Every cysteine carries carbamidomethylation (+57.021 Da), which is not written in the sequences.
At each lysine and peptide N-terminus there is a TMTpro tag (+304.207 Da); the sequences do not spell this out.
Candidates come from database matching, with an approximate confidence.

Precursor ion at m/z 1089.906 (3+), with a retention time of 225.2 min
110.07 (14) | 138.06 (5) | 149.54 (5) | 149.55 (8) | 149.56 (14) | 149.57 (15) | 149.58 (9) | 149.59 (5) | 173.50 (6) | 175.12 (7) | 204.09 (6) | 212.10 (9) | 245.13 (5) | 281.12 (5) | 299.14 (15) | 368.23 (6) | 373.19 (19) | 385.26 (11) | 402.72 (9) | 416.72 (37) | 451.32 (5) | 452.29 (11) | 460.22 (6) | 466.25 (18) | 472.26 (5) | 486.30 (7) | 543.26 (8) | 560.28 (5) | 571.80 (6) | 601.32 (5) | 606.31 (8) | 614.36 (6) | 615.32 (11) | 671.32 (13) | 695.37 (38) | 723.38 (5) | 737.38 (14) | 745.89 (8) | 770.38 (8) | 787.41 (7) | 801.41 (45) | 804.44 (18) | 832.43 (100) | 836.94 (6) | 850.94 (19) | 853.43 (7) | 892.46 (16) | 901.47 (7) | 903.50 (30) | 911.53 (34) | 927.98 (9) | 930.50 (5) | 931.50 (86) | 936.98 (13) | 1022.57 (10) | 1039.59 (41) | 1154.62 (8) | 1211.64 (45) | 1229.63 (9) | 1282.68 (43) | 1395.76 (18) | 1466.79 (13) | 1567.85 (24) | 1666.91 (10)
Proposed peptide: FGGEHVPNSPFQVTALAGDQPTVQTPLR [99%]
PTMs: only the fixed ones
Chemical formula: C140[13C]7H228N38[15N]2O44
Matched intensity: 85%
Backbone bonds with an ion: 20 of 27
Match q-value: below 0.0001
Source protein: Filamin-A (Flna, Q8BTM8)
Position in protein: 1726-1753
Order taken from the database: G2-E4, P7-N8, P10-F11, P21-V23, P26-L27
Peak identities:
y1 +R	175.12
y3 +PL	385.26
y4 +T	486.30
y5 +Q	614.36
y8 +PTV	911.53
y9 +Q	1039.59
y10 +D	1154.62
y11 +G	1211.64
y12 +A	1282.68
y13 +L	1395.76
y14 +A	1466.79
y15 +T	1567.85
y16 +V	1666.91
b1 +F	452.29
b4 +GGE	695.37
b5 +H	832.43
b5++	416.72
b6 +V	931.50
b6++	466.25
b8++ +PN	571.80
b9 +S	1229.63
b9++	615.32
b11++ +PF	737.38
b12++ +Q	801.41
b13++ +V	850.94
b14++ +T	901.47
b15++ +A	936.98
y3-NH3	368.23
y9-NH3	1022.57
b14-H2O++	892.46
b15-H2O++	927.98
a5	804.44
a6	903.50
int PN	212.10
int PF	245.13
int PNS-H2O	281.12
int PNS	299.14
int PFQ	373.19
int SPFQ	460.22
int PFQV	472.26
int PNSPF	543.26
int PNSPFQ	671.32
imm. H	110.07

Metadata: Taxonomy: Mus musculus. Enzymatic digestion was performed using trypsin. Instrument and fragmentation method: Orbitrap Fusion, HCD.